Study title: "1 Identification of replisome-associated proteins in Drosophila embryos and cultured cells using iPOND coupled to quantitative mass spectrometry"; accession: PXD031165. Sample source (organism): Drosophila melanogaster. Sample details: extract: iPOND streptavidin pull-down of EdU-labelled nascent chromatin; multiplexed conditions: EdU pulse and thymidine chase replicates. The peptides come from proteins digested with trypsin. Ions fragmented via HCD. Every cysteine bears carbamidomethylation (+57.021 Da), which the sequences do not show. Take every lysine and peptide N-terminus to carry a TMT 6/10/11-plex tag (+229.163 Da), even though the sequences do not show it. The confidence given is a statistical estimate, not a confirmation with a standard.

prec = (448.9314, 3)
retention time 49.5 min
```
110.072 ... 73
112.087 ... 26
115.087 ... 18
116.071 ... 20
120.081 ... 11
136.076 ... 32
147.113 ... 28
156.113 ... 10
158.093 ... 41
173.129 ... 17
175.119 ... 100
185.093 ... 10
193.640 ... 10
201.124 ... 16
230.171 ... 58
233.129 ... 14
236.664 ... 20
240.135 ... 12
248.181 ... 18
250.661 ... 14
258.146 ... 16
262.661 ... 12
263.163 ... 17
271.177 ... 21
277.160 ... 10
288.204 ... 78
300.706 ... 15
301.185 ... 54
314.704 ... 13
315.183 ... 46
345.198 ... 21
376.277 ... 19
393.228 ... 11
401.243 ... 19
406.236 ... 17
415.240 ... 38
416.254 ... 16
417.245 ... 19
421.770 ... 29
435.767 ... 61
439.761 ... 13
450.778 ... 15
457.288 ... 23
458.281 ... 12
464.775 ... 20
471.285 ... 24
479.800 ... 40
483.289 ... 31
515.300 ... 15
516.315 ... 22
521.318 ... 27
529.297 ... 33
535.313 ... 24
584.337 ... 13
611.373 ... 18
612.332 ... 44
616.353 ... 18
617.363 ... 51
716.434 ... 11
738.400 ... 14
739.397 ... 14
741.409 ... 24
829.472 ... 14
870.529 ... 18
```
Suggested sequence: RNEVTVELR
Certainty: secure
Mods: only the fixed ones | Calculated mass: 1343.7724 Da | Error: -0.0 ppm | Species: Drosophila melanogaster | Stretches of unproven order: none
Identified fragments: y1 (175.12) | y2 (288.20) | intact tag (230.17) | y5 (617.36) | b3++ (315.18) | b3-NH3 (612.33) | y1-NH3 (158.09) | b5++ (415.24) | b7++ (529.30) | b2-NH3 (483.29) | R-NH3 immonium (112.09) | y4 (516.32) | y2-NH3 (271.18) | b6++ (464.78) | y3 (417.25) | b5-H2O++ (406.24) | b2++ (250.66) | b5 (829.47) | y6 (716.43) | b1++ (193.64)